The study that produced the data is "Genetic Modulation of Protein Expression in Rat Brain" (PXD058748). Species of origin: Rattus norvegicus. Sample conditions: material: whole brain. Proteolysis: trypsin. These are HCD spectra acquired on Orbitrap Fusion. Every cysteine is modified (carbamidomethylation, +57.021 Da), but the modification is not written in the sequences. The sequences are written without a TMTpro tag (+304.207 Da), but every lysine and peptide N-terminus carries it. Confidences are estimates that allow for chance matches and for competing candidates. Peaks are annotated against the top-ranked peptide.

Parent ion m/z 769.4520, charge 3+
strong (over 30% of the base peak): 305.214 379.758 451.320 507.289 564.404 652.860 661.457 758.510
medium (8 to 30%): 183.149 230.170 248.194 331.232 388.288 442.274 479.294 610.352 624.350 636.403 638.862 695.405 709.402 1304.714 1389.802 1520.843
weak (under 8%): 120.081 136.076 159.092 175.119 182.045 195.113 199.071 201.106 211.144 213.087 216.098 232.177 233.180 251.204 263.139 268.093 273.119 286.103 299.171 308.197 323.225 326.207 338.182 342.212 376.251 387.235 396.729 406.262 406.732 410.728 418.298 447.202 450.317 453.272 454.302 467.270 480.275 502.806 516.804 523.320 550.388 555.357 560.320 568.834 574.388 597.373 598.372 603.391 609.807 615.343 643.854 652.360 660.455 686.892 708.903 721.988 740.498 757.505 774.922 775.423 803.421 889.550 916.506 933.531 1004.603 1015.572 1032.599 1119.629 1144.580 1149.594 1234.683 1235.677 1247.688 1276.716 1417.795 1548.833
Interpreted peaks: 451.320 y1 +K; 564.404 y2 +L; 661.457 y3 +P; 331.232 y3++; 758.510 y4 +P; 379.758 y4++; 889.550 y5 +M; 406.262 b1 +T; 410.728 b4++ +REE; 933.531 b5 +L; 467.270 b5++; 1032.599 b6 +V; 516.804 b6++; 1119.629 b7 +S; 560.320 b7++; 1247.688 b8 +Q; 624.350 b8++; 1304.714 b9 +G; 652.860 b9++; 1417.795 b10 +I; 709.402 b10++; 1548.833 b11 +M; 774.922 b11++; 740.498 y4-H2O; 803.421 b4-NH3; 916.506 b5-NH3; 1015.572 b6-NH3; 615.343 b8-H2O++; 643.854 b9-H2O++; 1004.603 a6; 1276.716 a9; 1389.802 a10; 1520.843 a11; 183.149 internal-PL-CO; 195.113 internal-PP; 211.144 internal-PL; 216.098 internal-SQ; 273.119 internal-SQG; 299.171 internal-QGI; 308.197 internal-PPL; 305.214 cleaved tag; 775.423 b11++ iso1
Top hit: TREELVSQGIMPPLK (confidence 99%)
Molecular formula: C90[13C]14H178N22[15N]4O29S
Precursor mass error: +0.7 ppm
Intensity explained: 64%
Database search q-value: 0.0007
Measured neutral mass: 2305.334 Da
Order not fixed by the main ion series: R2-E4